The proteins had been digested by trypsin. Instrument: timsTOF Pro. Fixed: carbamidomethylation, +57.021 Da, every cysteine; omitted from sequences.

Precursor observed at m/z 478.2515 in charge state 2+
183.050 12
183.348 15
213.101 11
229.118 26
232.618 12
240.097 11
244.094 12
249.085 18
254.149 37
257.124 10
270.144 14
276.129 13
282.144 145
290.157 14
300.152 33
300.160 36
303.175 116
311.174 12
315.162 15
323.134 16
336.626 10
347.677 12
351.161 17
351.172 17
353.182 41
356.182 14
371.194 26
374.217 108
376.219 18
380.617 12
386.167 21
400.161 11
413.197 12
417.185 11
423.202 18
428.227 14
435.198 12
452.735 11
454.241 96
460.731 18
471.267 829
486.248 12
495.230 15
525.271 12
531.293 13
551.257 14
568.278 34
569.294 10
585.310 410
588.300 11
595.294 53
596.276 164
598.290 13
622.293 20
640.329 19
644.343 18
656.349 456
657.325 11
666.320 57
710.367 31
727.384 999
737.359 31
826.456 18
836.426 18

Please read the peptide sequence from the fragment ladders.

The 2+ precursor at m/z 478.2515 corresponds to a neutral mass of 954.488 Da.

Beginning at water plus a proton (19.018), read the y ions from the C-terminus:
y2 303.175: +284.157 = tentatively Q + R, order unknown
y3 374.217: +71.042 = A
y4 471.267: +97.050 = P
y5 585.310: +114.043 = N
y6 656.349: +71.039 = A
y7 727.384: +71.035 = A
y8 826.456: +99.072 = V
Gap from the last y ion to MH+: 129.04 = E

The b-ion series, read from the N-terminus, with a start of 1.007 (one proton):
b2 229.118: +228.111 = tentatively D + L/I, or E + V, or M + P, order unknown
b3 300.152: +71.034 = A
b4 371.194: +71.042 = A

Together the steps give EVAANPA[gap 284.157], with each open stretch written as its mass.

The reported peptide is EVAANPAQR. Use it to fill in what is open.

QR accounts for the 284.157 gap (calc. 284.160).
Peptide mass: 954.488 Da (calculated).

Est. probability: 99%
Ions assigned: b2 (229.118) | int(AAN) (257.124) | b3-H2O (282.144) | b3 (300.152) | y2 (303.175) | b4-H2O (353.182) | b4 (371.194) | y3 (374.217) | y4-NH3 (454.241) | y4 (471.267) | y5-NH3 (568.278) | y5 (585.310) | y6 (656.349) | y7-NH3 (710.367) | y7 (727.384) | y8 (826.456)